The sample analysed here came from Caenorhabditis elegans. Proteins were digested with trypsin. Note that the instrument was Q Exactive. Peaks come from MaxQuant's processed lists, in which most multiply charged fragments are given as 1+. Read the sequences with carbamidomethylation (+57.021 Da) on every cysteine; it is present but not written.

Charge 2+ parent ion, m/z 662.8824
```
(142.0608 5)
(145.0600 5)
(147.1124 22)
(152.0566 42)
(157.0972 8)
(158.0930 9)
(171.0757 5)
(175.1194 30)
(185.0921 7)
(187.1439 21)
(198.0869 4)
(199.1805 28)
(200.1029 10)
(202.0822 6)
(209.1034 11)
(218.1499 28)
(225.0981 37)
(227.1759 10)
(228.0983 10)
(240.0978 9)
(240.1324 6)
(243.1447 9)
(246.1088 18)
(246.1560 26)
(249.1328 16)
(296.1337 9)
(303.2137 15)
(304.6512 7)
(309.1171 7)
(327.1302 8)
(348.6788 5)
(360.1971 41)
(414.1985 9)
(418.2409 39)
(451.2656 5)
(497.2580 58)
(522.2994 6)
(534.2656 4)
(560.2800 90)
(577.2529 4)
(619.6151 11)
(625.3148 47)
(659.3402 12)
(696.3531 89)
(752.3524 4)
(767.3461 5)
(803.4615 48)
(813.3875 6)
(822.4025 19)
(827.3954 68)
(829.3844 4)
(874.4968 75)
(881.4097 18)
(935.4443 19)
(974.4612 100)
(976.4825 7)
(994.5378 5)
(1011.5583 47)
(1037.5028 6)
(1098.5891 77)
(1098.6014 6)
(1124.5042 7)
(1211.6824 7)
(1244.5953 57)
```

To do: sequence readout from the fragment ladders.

With a charge of 2+, the precursor at m/z 662.8824 amounts to 1323.750 Da as a neutral molecule.

The y series is read from the C-terminus and starts from water plus a proton (19.018):
y1 147.1124: +128.0946 = K
y2 218.1499: +71.0375 = A
y(n) 803.4615: +585.3116 = unidentified residues
y(n) 874.4968: +71.0353 = A
y(n) 1011.5583: +137.0615 = H
y(n) 1098.5891: +87.0308 = S
y(n) 1211.6824: +113.0933 = L/I
MH+ exceeds the last y ion by 113.08, corresponding to L/I

The b ions, taken from the N-terminus, build up from a proton (1.007):
b2 227.1759: +226.1686 = a gap consistent with L/I + L/I
b4 451.2656: +224.0897 = perhaps H + S (order unknown)
b5 522.2994: +71.0338 = A
b(n) 994.5378: +472.2384 = unidentified residues
Going from the last b ion to the whole peptide (MH+ minus water): 312.21 = a gap consistent with R + R

From b 994.5378, y 218.1499 and the neutral mass: 113.08 = L/I

Partial sequence: LLSHA(472.2384 Da)LAK. Mass does not tell L from I, so L stands for either.

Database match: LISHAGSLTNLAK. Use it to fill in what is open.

The gap of 472.2384 is GSLTN, calculated 472.228.
Whole peptide: calculated 1323.751 Da, measured 1323.750.

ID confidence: 99%
Peaks accounted for:
  147.1124 y1
  199.1805 a2
  218.1499 y2
  227.1759 b2
  296.1337 int. SHA
  451.2656 b4
  522.2994 b5
  803.4615 y8
  874.4968 y9
  994.5378 b10
  1011.5583 y10
  1098.5891 y11
  1211.6824 y12